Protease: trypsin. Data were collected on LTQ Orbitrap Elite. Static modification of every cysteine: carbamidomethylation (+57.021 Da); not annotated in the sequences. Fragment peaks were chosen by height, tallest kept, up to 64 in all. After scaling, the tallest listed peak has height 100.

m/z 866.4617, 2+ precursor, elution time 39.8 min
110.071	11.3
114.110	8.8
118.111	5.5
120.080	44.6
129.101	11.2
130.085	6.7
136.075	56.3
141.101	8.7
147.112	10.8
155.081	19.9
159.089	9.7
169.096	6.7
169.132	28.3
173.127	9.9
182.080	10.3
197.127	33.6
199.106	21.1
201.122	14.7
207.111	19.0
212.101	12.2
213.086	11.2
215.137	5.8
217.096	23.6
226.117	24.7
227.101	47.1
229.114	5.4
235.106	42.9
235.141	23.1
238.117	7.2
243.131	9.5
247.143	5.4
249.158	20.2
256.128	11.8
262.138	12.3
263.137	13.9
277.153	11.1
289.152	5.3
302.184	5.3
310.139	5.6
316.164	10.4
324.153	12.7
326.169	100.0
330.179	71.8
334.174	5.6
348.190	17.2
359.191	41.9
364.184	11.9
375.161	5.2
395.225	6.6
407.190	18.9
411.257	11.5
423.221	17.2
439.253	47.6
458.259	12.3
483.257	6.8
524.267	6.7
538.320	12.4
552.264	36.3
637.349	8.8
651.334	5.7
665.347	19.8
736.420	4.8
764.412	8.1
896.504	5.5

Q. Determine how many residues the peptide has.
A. The peptide is 15 residues long.

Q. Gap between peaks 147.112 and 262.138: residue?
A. Delta = 115.026; match: aspartate (D) (residue mass 115.027).

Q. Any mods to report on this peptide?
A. Modifications to report: none.

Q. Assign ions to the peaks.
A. imm F 120.080; y1-H2O 129.101; y1-NH3 130.085; imm Y 136.075; y1 147.112; a2 207.111; b2-H2O 217.096; b2 235.106; y2 262.138; int(PEP) 324.153; int(VPE) 326.169; b3-H2O 330.179; b3 348.190; y3 359.191; int(SIY) 364.184; int(VPEP) 423.221; int(PVEI) 439.253; y4 458.259; int(PVEIV) 538.320; int(PEPVE) 552.264; int(PEPVEI) 665.347; y8 896.504

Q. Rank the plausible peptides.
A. FSIYVPEPVEIVPDK (confidence 99%)